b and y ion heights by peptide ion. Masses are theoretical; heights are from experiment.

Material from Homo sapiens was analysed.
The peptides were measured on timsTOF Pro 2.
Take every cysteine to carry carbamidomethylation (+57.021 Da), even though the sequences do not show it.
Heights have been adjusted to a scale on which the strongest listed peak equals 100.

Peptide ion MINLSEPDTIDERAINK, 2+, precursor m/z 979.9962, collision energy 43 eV
359.175	100	b(3)
472.259	73	b(4)
559.291	73	b(5)
688.333	63	b(6)
730.421	85	y(6)
1271.659	73	y(11)
1400.702	13	y(12)
1487.734	32	y(13)

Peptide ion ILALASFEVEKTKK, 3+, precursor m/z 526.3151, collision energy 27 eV
227.175	7	b(2)
298.213	5	b(3)
366.734	8	y(6)++
376.255	6	y(3)
411.297	5	b(4)
504.350	6	y(4)
504.790	12	y(8)++
548.306	10	y(9)++
583.824	51	y(10)++
633.393	12	y(5)
640.366	19	y(11)++
675.885	100	y(12)++
715.916	6	b(13)++
716.434	4	b(7)
732.427	40	y(13)++
732.461	15	y(6)
861.504	5	y(7)
1008.572	6	y(8)
1095.604	7	y(9)
1166.642	12	y(10)
1279.726	8	y(11)

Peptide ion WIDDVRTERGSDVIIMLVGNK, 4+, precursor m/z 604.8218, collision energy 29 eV
318.177	25	y(3)
387.731	66	y(7)++
417.246	30	y(4)
530.330	43	y(5)
594.836	84	y(11)++
661.370	52	y(6)
701.398	57	y(13)++
715.837	55	b(12)++
765.371	42	b(13)++
774.454	35	y(7)
821.913	100	b(14)++
878.455	34	b(15)++
943.975	31	b(16)++
986.607	47	y(9)
1000.517	52	b(17)++
1001.541	35	y(18)++

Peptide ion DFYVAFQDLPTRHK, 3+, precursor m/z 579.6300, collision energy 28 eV
263.103	10	b(2)
284.172	2	y(2)
319.690	5	y(5)++
376.232	6	y(6)++
426.166	24	b(3)
440.273	6	y(3)
497.775	5	y(8)++
525.234	7	b(4)
541.320	4	y(4)
571.309	22	y(9)++
596.271	4	b(5)
606.828	100	y(10)++
638.373	24	y(5)
656.362	60	y(11)++
727.359	5	b(12)++
737.894	75	y(12)++
743.340	5	b(6)
751.457	4	y(6)
811.428	4	y(13)++
866.484	6	y(7)
986.425	5	b(8)
994.543	7	y(8)
1141.611	3	y(9)
1212.648	2	y(10)